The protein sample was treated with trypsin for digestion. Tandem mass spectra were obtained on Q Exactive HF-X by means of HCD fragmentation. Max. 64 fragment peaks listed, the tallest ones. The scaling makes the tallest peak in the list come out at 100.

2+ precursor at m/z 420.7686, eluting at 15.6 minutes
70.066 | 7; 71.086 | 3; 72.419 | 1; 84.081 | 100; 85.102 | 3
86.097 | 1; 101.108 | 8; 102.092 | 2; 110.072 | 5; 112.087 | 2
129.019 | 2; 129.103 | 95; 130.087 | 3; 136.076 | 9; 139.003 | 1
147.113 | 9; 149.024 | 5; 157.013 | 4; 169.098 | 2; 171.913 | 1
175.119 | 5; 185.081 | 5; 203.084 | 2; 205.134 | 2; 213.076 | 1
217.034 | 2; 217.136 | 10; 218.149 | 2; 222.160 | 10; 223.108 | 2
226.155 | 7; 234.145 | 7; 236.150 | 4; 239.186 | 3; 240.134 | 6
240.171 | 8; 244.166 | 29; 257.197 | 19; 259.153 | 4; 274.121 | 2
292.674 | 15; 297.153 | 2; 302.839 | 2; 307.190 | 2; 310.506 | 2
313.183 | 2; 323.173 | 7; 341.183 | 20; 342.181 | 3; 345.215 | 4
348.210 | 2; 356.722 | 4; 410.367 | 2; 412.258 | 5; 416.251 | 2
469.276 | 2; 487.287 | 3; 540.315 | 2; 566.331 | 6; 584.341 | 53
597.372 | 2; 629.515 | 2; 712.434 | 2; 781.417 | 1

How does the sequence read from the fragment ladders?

Taking the precursor at m/z 420.7686 with its charge of 2+, we get a neutral mass of 839.523 Da.

From a start of water plus a proton (19.018), the y ions read from the C-terminal end:
y1 147.113: +128.095 = K
y2 244.166: +97.053 = P
y3 345.215: +101.049 = T
y4 416.251: +71.036 = A
y5 487.287: +71.036 = A
y6 584.341: +97.054 = P
y7 712.434: +128.093 = K
Intact peptide (MH+) less the final y ion: 128.10 = K

b fragments, read from the N-terminus, starting with one proton (1.007):
b2 257.197: +256.190 = a mass that would fit K + K
b 597.372: +340.175 = a gap, left open
Delta (MH+ - H2O - last b): 225.15 = tentatively K + P, order unknown

The peptide matched here is KKPAATPK; its mass is calculated as 839.523 Da.

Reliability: very high, 99%
Identified fragments: 70.066 imm P; 84.081 imm K-NH3; 101.108 a1; 129.103 y1-H2O; 130.087 y1-NH3; 147.113 y1; 226.155 y2-H2O; 239.186 b2-H2O; 240.134 internal-PAA; 240.171 b2-NH3; 244.166 y2; 257.197 b2; 292.674 y6(2+); 341.183 internal-PAAT; 345.215 y3; 348.210 y7-NH3(2+); 356.722 y7(2+); 412.258 precursor-NH3(2+); 416.251 y4; 469.276 y5-H2O; 487.287 y5; 566.331 y6-H2O; 584.341 y6; 597.372 b6; 712.434 y7